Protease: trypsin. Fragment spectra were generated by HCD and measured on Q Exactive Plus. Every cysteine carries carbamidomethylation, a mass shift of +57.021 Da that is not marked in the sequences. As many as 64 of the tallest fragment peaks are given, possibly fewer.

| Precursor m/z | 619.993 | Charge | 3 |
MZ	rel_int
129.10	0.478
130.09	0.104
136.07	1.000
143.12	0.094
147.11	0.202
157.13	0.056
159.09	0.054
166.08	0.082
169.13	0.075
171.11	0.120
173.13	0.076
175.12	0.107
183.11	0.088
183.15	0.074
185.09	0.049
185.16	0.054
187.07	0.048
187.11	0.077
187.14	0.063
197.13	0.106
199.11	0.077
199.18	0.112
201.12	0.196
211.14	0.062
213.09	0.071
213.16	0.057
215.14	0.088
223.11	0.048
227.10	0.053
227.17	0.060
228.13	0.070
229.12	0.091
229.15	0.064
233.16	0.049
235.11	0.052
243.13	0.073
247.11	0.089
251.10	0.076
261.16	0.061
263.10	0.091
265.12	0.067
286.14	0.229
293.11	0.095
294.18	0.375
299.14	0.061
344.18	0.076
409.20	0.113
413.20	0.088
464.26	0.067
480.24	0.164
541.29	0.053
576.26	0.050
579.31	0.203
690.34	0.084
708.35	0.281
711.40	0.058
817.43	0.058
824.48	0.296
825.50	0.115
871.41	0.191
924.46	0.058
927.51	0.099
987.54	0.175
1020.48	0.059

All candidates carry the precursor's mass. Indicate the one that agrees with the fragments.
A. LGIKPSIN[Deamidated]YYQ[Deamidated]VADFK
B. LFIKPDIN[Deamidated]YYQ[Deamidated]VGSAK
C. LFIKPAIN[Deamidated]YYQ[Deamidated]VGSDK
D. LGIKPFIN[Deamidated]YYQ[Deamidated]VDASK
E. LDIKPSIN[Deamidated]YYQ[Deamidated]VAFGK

A - LGIKPSIN[Deamidated]YYQ[Deamidated]VADFK. How many b and y ions does each candidate match? 10 for A, 2 for B, 2 for C, 2 for D and 3 for E.

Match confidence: fairly high, 95%
Identified fragments: 129.10 (y1-H2O); 130.09 (y1-NH3); 136.07 (imm. Y); 143.12 (a2); 147.11 (y1); 171.11 (b2); 173.13 (SI-CO internal); 183.11 (SI-H2O internal); 185.09 (PS internal); 187.07 (AD internal); 201.12 (SI internal); 229.12 (IN[Deamidated] internal); 235.11 (DF-CO internal); 263.10 (DF internal); 265.12 (YQ[Deamidated]-CO internal); 286.14 (VAD internal); 293.11 (YQ[Deamidated] internal); 294.18 (y2); 409.20 (y3); 413.20 (PSIN[Deamidated] internal); 480.24 (y4); 576.26 (PSIN[Deamidated]Y internal); 579.31 (y5); 690.34 (y6-H2O); 708.35 (y6); 824.48 (b8); 871.41 (y7); 987.54 (b9)